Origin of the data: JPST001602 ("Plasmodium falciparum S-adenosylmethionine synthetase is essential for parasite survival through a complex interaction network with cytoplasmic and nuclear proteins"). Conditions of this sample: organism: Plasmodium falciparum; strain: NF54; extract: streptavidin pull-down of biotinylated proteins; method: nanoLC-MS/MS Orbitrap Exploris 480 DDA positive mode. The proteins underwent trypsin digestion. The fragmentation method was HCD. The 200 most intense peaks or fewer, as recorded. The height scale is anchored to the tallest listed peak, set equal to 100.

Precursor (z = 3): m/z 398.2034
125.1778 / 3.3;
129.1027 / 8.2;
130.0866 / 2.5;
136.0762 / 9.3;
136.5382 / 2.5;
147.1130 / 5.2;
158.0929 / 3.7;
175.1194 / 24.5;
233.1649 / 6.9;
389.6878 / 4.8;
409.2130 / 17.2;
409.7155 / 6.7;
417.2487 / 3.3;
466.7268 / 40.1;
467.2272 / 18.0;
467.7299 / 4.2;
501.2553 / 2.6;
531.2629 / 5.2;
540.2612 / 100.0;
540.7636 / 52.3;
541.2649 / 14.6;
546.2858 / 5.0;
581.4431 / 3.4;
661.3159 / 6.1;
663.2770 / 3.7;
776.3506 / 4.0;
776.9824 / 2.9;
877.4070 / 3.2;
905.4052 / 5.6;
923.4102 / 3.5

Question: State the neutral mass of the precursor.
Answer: A neutral mass of 1191.588 Da follows from (m/z − 1.00728) × 3.

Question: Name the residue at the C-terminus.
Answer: R, that is, arginine.

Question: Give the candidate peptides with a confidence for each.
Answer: LFDRDEIER
Confidence: 0.99

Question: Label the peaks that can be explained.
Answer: [(158.0929, "y1-NH3+"), (175.1194, "y1+"), (233.1649, "a2+"), (409.2130, "y6++"), (409.7155, "y6++ 13C"), (417.2487, "y3+"), (466.7268, "y7++"), (467.2272, "y7++ 13C"), (467.7299, "y7++ 13C2"), (540.2612, "y8++"), (540.7636, "y8++ 13C"), (541.2649, "y8++ 13C2"), (546.2858, "y4+"), (661.3159, "y5+")]

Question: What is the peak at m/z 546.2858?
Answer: At m/z 546.2858: y4+, corresponding to the last 4 residues (EIER), charge 1+.